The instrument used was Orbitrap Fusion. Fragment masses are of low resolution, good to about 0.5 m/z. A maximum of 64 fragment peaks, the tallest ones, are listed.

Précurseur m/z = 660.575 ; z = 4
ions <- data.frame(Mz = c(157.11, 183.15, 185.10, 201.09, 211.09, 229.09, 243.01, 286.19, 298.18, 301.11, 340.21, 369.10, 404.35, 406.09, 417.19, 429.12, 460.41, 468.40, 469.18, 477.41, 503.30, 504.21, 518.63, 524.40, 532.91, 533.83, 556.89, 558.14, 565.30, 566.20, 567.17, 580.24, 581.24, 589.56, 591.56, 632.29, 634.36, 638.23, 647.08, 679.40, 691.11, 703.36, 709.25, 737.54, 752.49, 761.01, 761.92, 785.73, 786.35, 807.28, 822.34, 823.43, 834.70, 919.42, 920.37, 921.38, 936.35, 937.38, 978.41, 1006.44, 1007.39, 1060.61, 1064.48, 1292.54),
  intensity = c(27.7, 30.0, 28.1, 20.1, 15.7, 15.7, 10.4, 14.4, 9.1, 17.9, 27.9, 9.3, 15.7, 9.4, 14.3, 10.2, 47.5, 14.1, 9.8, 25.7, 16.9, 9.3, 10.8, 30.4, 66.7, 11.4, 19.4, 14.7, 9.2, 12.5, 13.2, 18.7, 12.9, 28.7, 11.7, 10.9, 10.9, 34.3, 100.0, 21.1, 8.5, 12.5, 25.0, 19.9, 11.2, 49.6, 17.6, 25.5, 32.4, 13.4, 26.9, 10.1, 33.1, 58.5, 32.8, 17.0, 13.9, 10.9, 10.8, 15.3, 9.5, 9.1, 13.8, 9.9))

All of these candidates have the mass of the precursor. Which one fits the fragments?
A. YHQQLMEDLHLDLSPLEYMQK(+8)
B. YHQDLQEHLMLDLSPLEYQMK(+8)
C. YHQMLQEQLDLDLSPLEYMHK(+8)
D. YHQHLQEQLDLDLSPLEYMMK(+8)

D, namely YHQHLQEQLDLDLSPLEYMMK(+8). Compare the matched b and y ions: 8 for A, 6 for B, 4 for C and 28 for D.

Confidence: 99%
Ion assignments: 286.19 y2; 417.19 y3; 580.24 y4; 709.25 y5; 822.34 y6; 919.42 y7; 460.41 y7^2; 1006.44 y8; 301.11 b2; 429.12 b3; 566.20 b4; 679.40 b5; 340.21 b5^2; 807.28 b6; 404.35 b6^2; 936.35 b7; 1064.48 b8; 532.91 b8^2; 589.56 b9^2; 1292.54 b10; 647.08 b10^2; 703.36 b11^2; 761.01 b12^2; 823.43 y6 iso1; 920.37 y7 iso1; 1007.39 y8 iso1